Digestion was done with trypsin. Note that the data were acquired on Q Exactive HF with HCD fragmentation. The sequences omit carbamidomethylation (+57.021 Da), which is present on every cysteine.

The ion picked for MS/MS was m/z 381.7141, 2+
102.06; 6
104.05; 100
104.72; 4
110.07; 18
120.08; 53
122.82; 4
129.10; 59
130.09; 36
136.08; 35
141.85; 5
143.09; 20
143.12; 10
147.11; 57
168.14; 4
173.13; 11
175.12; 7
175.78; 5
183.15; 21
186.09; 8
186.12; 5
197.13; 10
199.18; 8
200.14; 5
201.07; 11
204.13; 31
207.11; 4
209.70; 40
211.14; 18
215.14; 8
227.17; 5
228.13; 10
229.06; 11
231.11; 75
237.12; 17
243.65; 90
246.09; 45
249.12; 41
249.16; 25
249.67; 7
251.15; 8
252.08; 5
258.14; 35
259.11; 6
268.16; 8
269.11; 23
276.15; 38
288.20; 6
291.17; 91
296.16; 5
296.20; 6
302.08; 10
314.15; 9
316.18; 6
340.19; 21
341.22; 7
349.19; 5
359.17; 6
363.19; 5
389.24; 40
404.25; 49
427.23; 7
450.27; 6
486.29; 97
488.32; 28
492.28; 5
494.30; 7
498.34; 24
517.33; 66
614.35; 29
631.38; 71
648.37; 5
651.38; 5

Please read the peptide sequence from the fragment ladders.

The precursor has m/z 381.7141 and charge 2+, which gives a neutral mass of 761.414 Da.

y ladder, read from the C-terminal end, beginning with water plus a proton (19.018):
y1 147.11: +128.09 = K
y2 204.13: +57.02 = G
y3 291.17: +87.04 = S
y4 404.25: +113.08 = L/I
y5 517.33: +113.08 = L/I
y6 631.38: +114.05 = N
MH+ - last y ion: 131.04 = M

b ladder (N-terminus first), start = proton (1.007):
b2 246.09: +245.08 = tentatively M + N, order unknown
b3 359.17: +113.08 = L/I

Peptide match MNLLSGK; calc. mass 761.411 Da. Telling L from I takes more than these masses.

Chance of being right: 99%
Matched peaks:
y1 147.11
y2 204.13
y3 291.17
y4 404.25
y5 517.33
y6 631.38
b2 246.09
b3 359.17
y1-H2O 129.10
y1-NH3 130.09
y2-H2O 186.12
y6-NH3 614.35
b2-NH3 229.06
int(LSG) 258.14
int(NLL) 341.22
imm(M) 104.05